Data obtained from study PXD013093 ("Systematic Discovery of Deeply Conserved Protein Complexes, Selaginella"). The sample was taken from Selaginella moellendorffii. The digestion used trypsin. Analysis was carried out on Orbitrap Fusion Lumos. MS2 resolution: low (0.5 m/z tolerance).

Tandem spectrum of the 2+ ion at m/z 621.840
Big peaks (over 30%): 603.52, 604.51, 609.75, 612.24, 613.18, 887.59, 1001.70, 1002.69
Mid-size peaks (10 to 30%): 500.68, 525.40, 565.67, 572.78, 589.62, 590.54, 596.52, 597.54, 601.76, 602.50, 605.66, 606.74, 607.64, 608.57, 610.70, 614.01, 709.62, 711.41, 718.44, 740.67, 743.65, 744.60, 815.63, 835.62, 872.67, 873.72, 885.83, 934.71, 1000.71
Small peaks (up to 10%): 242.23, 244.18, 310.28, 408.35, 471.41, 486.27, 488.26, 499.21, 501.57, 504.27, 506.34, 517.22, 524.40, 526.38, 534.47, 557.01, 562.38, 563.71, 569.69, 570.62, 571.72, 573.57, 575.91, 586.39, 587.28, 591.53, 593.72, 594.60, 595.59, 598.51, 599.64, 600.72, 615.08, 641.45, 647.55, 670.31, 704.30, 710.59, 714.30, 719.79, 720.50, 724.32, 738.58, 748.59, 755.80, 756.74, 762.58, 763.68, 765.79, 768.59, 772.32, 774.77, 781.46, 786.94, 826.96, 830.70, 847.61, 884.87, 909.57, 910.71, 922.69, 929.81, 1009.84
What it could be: {"LKEYIAGFSSK": "very high"}
Modified residues: none
Theoretical neutral mass: 1241.6656 Da
Backbone bonds with an ion: 8 of 10
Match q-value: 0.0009
Protein: glutathione transferase (SELMODRAFT_165383, D8QU96)
Organism: Selaginella moellendorffii
Order not shown by the fragments: G7-F8, S10-K11
Explained peaks:
ion	m/z
b2	242.23
y5	525.40
b4	534.47
y10++	565.67
y6	596.52
y6 isotope	597.54
prec-H2O++	613.18
b5	647.55
y7	709.62
y7 isotope	710.59
b6	718.44
y8	872.67
y8 isotope	873.72
b8	922.69
y9	1001.70
y9 isotope	1002.69
b9	1009.84